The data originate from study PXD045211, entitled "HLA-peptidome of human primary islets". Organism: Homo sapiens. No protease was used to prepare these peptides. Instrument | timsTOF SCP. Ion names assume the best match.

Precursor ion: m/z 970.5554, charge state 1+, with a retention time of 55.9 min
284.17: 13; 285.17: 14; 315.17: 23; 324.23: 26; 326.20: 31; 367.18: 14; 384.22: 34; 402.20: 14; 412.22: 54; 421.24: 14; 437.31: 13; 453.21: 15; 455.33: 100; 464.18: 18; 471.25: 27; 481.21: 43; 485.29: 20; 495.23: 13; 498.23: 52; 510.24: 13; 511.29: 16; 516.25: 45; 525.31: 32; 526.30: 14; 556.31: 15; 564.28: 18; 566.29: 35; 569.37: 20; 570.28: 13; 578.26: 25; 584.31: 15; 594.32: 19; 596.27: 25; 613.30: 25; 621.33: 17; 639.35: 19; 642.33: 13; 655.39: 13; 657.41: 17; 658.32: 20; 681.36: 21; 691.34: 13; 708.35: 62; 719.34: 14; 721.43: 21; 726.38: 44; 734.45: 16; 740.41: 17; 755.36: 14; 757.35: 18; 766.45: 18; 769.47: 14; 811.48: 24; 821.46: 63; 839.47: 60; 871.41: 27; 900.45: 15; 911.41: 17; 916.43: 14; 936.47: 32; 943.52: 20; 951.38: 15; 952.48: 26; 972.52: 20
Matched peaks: 315.17 = b(3); 324.23 = int PLL; 402.20 = b(4); 412.22 = int SNPL; 437.31 = y(4)-H2O; 455.33 = y(4); 498.23 = b(5)-H2O; 516.25 = b(5); 569.37 = y(5); 596.27 = b(6)-NH3; 613.30 = b(6); 726.38 = b(7); 811.48 = a(8); 821.46 = b(8)-H2O; 839.47 = b(8)
Assignment: SQVSNPLLI, 99%
Molecular formula: C43H75N11O14 | Calculated mass: 969.5495 Da | Precursor error: -1.4 ppm | Cleavages seen: 6 of 8 | Protein: Transmembrane and coiled-coil domain-containing protein 6 (TMCO6, Q96DC7) | Position in protein: 269-277 | Precursor neutral mass: 969.548 Da | Residues whose order the peaks leave open: S1-V3